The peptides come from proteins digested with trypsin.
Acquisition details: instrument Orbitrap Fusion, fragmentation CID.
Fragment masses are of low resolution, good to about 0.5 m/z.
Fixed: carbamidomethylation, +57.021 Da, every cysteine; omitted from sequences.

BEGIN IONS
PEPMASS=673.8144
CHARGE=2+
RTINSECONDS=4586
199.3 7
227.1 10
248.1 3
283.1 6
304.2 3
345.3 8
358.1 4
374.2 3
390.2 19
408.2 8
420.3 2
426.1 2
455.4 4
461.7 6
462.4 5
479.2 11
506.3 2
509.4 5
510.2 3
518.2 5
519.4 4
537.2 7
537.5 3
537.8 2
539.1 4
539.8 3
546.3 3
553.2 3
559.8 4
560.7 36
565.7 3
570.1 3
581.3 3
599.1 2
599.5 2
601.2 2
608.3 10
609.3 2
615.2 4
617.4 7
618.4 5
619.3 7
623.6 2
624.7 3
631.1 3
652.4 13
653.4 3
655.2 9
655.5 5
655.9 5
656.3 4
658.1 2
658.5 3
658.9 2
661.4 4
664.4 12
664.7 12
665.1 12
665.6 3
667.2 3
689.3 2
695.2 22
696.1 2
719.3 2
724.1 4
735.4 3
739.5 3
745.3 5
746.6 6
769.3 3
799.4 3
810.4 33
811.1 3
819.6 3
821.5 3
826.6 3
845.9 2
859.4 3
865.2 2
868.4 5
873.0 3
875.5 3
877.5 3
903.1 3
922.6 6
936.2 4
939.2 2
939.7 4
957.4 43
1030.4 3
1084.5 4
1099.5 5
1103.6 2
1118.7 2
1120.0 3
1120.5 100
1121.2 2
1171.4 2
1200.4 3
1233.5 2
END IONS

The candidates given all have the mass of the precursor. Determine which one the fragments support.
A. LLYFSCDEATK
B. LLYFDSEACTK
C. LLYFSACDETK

LLYFDSEACTK, listed as B.

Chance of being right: 99%
Explained peaks:
ion	m/z
a2	199.3
b2	227.1
b3	390.2
y3	408.2
y4	479.2
y9²⁺	560.7
y5	608.3
y5 isotope	609.3
b5	652.4
b5 isotope	653.4
parent-H2O²⁺	665.1
y6	695.2
y6 isotope	696.1
b6	739.5
y7	810.4
b7	868.4
y8	957.4
b9	1099.5
y9	1120.5
y10	1233.5